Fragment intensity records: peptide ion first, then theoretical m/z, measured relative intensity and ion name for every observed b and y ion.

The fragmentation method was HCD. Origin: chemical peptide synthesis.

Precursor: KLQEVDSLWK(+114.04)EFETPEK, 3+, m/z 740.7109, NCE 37
[147.113,26.0] (y1);
[187.108,2.0] (y3 2+);
[242.186,5.0] (b2);
[276.155,14.0] (y2);
[370.245,9.0] (b3);
[373.208,100.0] (y3);
[457.253,2.0] (b8 2+);
[474.256,35.0] (y4);
[499.287,6.0] (b4);
[598.356,10.0] (b5);
[603.298,12.0] (y5);
[654.317,5.0] (y9 2+);
[713.383,15.0] (b6);
[750.367,32.0] (y6);
[800.415,17.0] (b7);
[879.409,33.0] (y7);
[913.499,24.0] (b8);
[1099.578,10.0] (b9);
[1121.547,15.0] (y8);
[1307.627,6.0] (y9)

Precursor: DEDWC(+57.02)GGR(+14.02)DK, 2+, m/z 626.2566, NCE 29
[147.113,6.0] (y1);
[245.077,29.0] (b2);
[262.140,4.0] (y2);
[353.669,6.0] (y6 2+);
[360.104,45.0] (b3);
[446.708,57.0] (y7 2+);
[489.278,9.0] (y4);
[504.222,59.0] (y8 2+);
[546.183,11.0] (b4);
[546.299,72.0] (y5);
[568.743,32.0] (y9 2+);
[706.330,100.0] (y6);
[892.409,30.0] (y7);
[990.373,5.0] (b8);
[1007.436,25.0] (y8);
[1105.400,8.0] (b9)

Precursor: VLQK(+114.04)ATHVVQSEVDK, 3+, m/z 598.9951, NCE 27
[147.113,7.0] (y1);
[213.160,30.0] (b2);
[262.140,9.0] (y2);
[341.218,12.0] (b3);
[361.208,5.0] (y3);
[446.754,5.0] (b7 2+);
[452.243,1.0] (y8 2+);
[496.288,8.0] (b8 2+);
[520.772,8.0] (y9 2+);
[545.822,3.0] (b9 2+);
[571.296,9.0] (y10 2+);
[577.283,12.0] (y5);
[583.356,4.0] (b4);
[606.815,16.0] (y11 2+);
[609.851,1.0] (b10 2+);
[654.393,2.0] (b5);
[705.341,13.0] (y6);
[717.889,2.0] (b12 2+);
[727.884,60.0] (y12 2+);
[791.913,100.0] (y13 2+);
[804.410,22.0] (y7);
[848.455,43.0] (y14 2+);
[892.500,3.0] (b7);
[903.478,9.0] (y8);
[991.568,2.0] (b8);
[1040.537,3.0] (y9);
[1141.585,2.0] (y10);
[1212.622,3.0] (y11)

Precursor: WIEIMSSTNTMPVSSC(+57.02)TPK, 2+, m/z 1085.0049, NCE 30
[147.113,2.0] (y1);
[244.166,18.0] (y2);
[300.171,43.0] (b2);
[345.213,7.0] (y3);
[429.213,70.0] (b3);
[505.244,6.0] (y4);
[542.297,17.0] (b4);
[592.276,13.0] (y5);
[673.338,4.0] (b5);
[679.308,27.0] (y6);
[778.376,4.0] (y7);
[875.429,100.0] (y8);
[1006.470,18.0] (y9);
[1107.517,15.0] (y10);
[1221.560,13.0] (y11);
[1322.608,13.0] (y12);
[1409.640,13.0] (y13);
[1496.672,26.0] (y14);
[1627.712,13.0] (y15)

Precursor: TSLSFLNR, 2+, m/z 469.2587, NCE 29
[175.119,5.0] (y1);
[189.087,25.0] (b2);
[289.162,6.0] (y2);
[375.219,2.0] (y6 2+);
[389.203,2.0] (b4);
[402.246,15.0] (y3);
[549.314,31.0] (y4);
[636.346,100.0] (y5);
[749.430,54.0] (y6);
[836.462,13.0] (y7)

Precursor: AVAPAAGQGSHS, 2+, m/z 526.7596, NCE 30
[171.113,31.0] (b2);
[242.150,12.0] (b3);
[243.109,2.0] (y2);
[387.162,3.0] (y4);
[406.188,100.0] (y9 2+);
[410.240,1.0] (b5);
[441.707,34.0] (y10 2+);
[572.242,13.0] (y6);
[643.279,18.0] (y7);
[714.317,15.0] (y8);
[811.369,40.0] (y9);
[882.406,13.0] (y10)

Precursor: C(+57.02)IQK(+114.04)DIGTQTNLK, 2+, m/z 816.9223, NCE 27
[147.113,17.0] (y1);
[274.122,35.0] (b2);
[374.240,13.0] (y3);
[402.181,31.0] (b3);
[475.287,20.0] (y4);
[603.346,15.0] (y5);
[644.318,26.0] (b4);
[680.365,42.0] (y11 2+);
[704.394,21.0] (y6);
[743.870,13.0] (b12 2+);
[759.345,25.0] (b5);
[761.415,100.0] (y7);
[872.429,29.0] (b6);
[874.499,44.0] (y8);
[989.526,86.0] (y9);
[1030.499,11.0] (b8);
[1158.557,10.0] (b9);
[1231.664,58.0] (y10);
[1259.605,16.0] (b10);
[1359.723,36.0] (y11)

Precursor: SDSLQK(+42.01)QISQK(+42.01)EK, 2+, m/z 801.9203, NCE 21
[147.113,15.0] (y1);
[203.066,2.0] (b2);
[276.155,16.0] (y2);
[290.098,10.0] (b3);
[403.182,10.0] (b4);
[446.261,26.0] (y3);
[531.241,22.0] (b5);
[536.803,2.0] (y8 2+);
[574.320,20.0] (y4);
[600.833,33.0] (y9 2+);
[657.375,21.0] (y10 2+);
[661.352,100.0] (y5);
[700.891,34.0] (y11 2+);
[701.346,36.0] (b6);
[728.868,2.0] (b12 2+);
[758.404,2.0] (y12 2+);
[774.436,45.0] (y6);
[829.405,26.0] (b7);
[902.494,62.0] (y7);
[942.489,51.0] (b8);
[1029.521,10.0] (b9);
[1072.600,59.0] (y8);
[1157.580,8.0] (b10);
[1200.658,26.0] (y9);
[1327.685,11.0] (b11);
[1456.728,15.0] (b12)